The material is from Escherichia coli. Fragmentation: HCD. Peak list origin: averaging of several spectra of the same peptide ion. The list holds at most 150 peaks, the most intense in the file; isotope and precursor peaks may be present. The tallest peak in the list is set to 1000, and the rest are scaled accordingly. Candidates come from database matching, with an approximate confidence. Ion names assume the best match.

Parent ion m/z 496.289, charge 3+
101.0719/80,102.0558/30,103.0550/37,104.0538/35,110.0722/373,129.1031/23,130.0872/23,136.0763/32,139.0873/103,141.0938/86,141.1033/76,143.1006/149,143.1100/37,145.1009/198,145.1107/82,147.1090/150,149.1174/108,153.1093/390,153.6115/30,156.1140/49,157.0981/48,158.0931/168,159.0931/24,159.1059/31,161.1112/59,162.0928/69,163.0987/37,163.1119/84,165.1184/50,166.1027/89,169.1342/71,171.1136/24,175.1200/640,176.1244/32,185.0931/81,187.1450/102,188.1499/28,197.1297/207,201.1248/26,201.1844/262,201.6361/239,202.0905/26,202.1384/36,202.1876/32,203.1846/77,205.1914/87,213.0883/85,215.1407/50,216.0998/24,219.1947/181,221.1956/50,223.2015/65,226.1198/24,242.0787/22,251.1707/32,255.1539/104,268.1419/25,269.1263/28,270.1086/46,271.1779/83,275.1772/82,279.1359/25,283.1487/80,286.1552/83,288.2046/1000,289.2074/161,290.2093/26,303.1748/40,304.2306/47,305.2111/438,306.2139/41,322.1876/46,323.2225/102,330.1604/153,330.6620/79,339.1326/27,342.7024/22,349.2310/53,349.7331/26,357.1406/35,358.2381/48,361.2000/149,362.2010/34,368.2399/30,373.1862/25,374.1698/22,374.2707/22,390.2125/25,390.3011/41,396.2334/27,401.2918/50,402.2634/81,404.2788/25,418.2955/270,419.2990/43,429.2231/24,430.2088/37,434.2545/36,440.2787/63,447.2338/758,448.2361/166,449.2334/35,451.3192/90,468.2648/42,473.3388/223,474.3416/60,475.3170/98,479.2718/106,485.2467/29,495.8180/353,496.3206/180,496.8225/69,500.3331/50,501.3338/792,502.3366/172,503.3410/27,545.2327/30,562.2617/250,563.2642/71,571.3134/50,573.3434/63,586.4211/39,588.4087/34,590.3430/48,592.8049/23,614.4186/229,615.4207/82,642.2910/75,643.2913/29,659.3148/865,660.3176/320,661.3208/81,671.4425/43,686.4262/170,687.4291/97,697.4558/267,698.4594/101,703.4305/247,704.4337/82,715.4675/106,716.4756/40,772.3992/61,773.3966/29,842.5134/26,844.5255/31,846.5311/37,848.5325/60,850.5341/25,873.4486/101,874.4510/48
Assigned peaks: y1+ at 175.12 | y2+ at 303.17 | y3+ at 390.21 | y4+ at 447.23 | y5+ at 562.26 | y6+ at 659.31 | y6++ at 330.16 | y7+ at 772.40 | y8+ at 873.45 | b1+ at 402.26 | b2+ at 501.33 | b3+ at 614.42 | b4+ at 715.47 | y1-NH3+ at 158.09 | y2-NH3+ at 286.16 | y3-NH3+ at 373.19 | y4-H2O+ at 429.22 | y4-NH3+ at 430.21 | y5-NH3+ at 545.23 | y6-NH3+ at 642.29 | b4-H2O+ at 697.46 | a1+ at 374.27 | a2+ at 473.34 | a3+ at 586.42 | int(PDG) at 270.11 | int(PDGS) at 357.14 | immonium Q at 101.07 | whole tag at 305.21 | y1-NH3+ isotope at 159.09 | y1+ isotope at 176.12 | whole tag isotope at 306.21 | y6++ isotope at 330.66 | y4+ isotope at 448.24 | y4+ 2nd isotope at 449.23 | a2+ isotope at 474.34 | b2+ isotope at 502.34 | b2+ 2nd isotope at 503.34 | y5+ isotope at 563.26 | b3+ isotope at 615.42 | y6-NH3+ isotope at 643.29 | y6+ isotope at 660.32 | y6+ 2nd isotope at 661.32 | b4-H2O+ isotope at 698.46 | b4+ isotope at 716.48 | y7+ isotope at 773.40 | y8+ isotope at 874.45
Possible peptides:
- (itraq8)-PVITLPDGSQR 99%
Formula: C58[13C]7H111N18[15N]O20 | Matched intensity: 44% | Bond coverage: 10 of 10 | Protein match: Threonine--tRNA ligase (thrS, P0A8M3) | Position in protein: 2-12 | Protein's organism: Escherichia coli